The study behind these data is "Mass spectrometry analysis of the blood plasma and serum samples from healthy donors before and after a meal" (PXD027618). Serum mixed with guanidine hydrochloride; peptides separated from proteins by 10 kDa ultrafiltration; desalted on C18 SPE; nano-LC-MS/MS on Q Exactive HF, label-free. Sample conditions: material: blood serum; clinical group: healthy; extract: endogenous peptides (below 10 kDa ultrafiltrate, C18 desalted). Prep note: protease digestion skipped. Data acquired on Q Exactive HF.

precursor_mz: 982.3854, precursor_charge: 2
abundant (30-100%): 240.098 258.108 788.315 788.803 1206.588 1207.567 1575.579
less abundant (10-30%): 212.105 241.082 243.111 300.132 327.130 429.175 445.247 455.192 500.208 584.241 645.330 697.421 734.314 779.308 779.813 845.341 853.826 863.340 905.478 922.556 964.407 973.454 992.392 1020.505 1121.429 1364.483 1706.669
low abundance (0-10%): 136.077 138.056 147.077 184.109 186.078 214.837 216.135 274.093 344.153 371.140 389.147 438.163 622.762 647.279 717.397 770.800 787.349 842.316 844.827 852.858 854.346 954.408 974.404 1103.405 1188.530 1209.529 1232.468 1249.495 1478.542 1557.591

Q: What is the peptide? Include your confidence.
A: EQMPNDQEEESFAEGHS
Posterior probability: 0.99
Other candidates: none

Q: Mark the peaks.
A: 258.108: b2; 788.315: y14++; 240.098: b2-H2O; 734.314: y7; 327.130: PND internal; 212.105: PN internal; 429.175: y4; 500.208: y5; 1121.429: y10; 853.826: y15++; 300.132: y3; 992.392: y9; 863.340: y8; 243.111: y2; 779.813: y14-NH3++; 779.308: y14-H2O++; 845.341: y8-H2O; 241.082: b2-NH3; 1706.669: y15; 389.147: b3; 647.279: y6; 1249.495: y11; 974.404: y9-H2O; 1232.468: y11-NH3; 184.109: PN-CO internal; 371.140: b3-H2O; 1478.542: y13; 1557.591: y14-H2O; 844.827: y15-H2O++

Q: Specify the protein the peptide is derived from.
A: Caveolae-associated protein 2 (CAVIN2, O95810), residues 322 to 338.

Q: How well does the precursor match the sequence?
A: Error in ppm: +1.3 (calculated m/z 982.3842).